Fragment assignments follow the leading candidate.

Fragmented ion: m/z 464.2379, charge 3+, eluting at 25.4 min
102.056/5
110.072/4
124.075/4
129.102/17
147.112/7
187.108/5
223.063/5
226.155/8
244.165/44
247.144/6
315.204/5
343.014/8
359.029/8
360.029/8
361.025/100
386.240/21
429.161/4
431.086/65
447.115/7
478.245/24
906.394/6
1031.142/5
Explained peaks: [(147.112, "y1 +K"), (244.165, "y2 +P"), (315.204, "y3 +A"), (386.240, "y4 +A"), (478.245, "b3 +KWY"), (906.394, "b7"), (129.102, "y1-H2O"), (226.155, "y2-H2O"), (429.161, "PSED internal"), (102.056, "imm. E")]
Interpretation: KWYPSEDVAAPK
How sure: near certain
Precursor error: -0.7 ppm | Explained intensity: 38% | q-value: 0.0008 | Protein: Large ribosomal subunit protein eL6B (RPL6B, P05739) | Position in protein: 8-19 | Neutral mass: 1389.692 Da | Cleavage: one end was not made by the enzyme | Order not shown by the fragments: K1-Y3, P4-D7

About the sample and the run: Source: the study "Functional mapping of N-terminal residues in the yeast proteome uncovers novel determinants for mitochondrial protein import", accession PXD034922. Sampled organism(s): Saccharomyces cerevisiae. The study tests whether N-terminal acetyltransferases NatA, NatB and NatC bind translating ribosomes that make specific sets of proteins, especially mitochondrial precursors for NatC. Protein A-tagged catalytic subunits (Ard1p, Nat3p, Mak3p) were immunoprecipitated by selective translating ribosome affinity purification, with an untagged strain as control. Co-purified proteins were identified by label-free LC-MS/MS in two independent experiments. The sample: strain: BY4741; material: cells; genotype: ARD1-protein A tagged; treatment: bait Ard1p (NatA); extract: IgG affinity purification of translating ribosomes (sel-TRAP). Protease: trypsin. MS/MS on Q Exactive, fragmentation by HCD.